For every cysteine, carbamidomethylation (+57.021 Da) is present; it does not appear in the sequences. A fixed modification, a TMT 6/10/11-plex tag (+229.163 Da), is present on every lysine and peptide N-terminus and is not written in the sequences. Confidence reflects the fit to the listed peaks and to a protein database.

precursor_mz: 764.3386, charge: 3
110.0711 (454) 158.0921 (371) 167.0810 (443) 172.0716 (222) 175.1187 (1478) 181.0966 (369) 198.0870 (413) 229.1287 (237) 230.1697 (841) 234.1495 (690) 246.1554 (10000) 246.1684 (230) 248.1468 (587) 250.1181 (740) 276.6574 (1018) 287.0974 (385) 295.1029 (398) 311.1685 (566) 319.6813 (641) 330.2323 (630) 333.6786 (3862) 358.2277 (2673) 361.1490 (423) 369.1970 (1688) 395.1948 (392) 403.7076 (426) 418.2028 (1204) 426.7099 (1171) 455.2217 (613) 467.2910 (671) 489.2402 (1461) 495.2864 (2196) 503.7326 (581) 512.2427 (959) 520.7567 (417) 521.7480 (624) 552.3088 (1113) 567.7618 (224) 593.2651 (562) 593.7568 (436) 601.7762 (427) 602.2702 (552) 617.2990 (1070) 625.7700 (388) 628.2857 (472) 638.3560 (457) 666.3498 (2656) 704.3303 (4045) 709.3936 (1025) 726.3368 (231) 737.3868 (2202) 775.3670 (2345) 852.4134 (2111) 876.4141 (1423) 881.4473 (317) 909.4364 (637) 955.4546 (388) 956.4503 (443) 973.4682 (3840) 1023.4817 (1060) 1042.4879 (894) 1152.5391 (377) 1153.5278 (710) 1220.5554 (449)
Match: QHGNADGNQS[Phospho]PTASQAGDAR [0.99]
PTMs: phosphorylation on S10 | Bond coverage: 18 of 19 | Protein match: Uncharacterized protein (CHLRE_01g025400v5, A0A2K3E6E5) | Organism: Chlamydomonas reinhardtii | Observed mass: 2289.994 Da | Residues whose order the peaks leave open: Q9-S10
Labelled peaks:
110.0711 (454) [H immonium] 158.0921 (371) [y1-NH3] 167.0810 (443) [?] 172.0716 (222) [internal GN] 175.1187 (1478) [y1] 181.0966 (369) [y3++] 198.0870 (413) [?] 229.1287 (237) [y2-NH3] 230.1697 (841) [cleaved tag] 234.1495 (690) [?] 246.1554 (10000) [y2] 246.1684 (230) [?] 248.1468 (587) [b2++] 250.1181 (740) [?] 276.6574 (1018) [b3++] 287.0974 (385) [internal DGN] 295.1029 (398) [?] 311.1685 (566) [?] 319.6813 (641) [?] 330.2323 (630) [a1] 333.6786 (3862) [b4++] 358.2277 (2673) [b1] 361.1490 (423) [?] 369.1970 (1688) [b5++] 395.1948 (392) [?] 403.7076 (426) [?] 418.2028 (1204) [y4] 426.7099 (1171) [b6++] 455.2217 (613) [b7++] 467.2910 (671) [a2] 489.2402 (1461) [y5] 495.2864 (2196) [b2] 503.7326 (581) [b8-NH3++] 512.2427 (959) [b8++] 520.7567 (417) [?] 521.7480 (624) [y11-H3PO4++] 552.3088 (1113) [b3] 567.7618 (224) [b9-NH3++] 593.2651 (562) [?] 593.7568 (436) [?] 601.7762 (427) [?] 602.2702 (552) [?] 617.2990 (1070) [y6] 625.7700 (388) [?] 628.2857 (472) [?] 638.3560 (457) [a4] 666.3498 (2656) [b4] 704.3303 (4045) [y7] 709.3936 (1025) [a5] 726.3368 (231) [?] 737.3868 (2202) [b5] 775.3670 (2345) [y8] 852.4134 (2111) [b6] 876.4141 (1423) [y9] 881.4473 (317) [?] 909.4364 (637) [b7] 955.4546 (388) [y10-H2O] 956.4503 (443) [y10-H2O iso1] 973.4682 (3840) [y10] 1023.4817 (1060) [b8] 1042.4879 (894) [y11-H3PO4] 1152.5391 (377) [?] 1153.5278 (710) [?] 1220.5554 (449) [b10-H3PO4]

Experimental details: The sample analysed here came from Chlamydomonas reinhardtii. Recorded for this sample: method: TMT 6-plex, Q Exactive Plus. For digestion, trypsin was used. The method of fragmentation was HCD.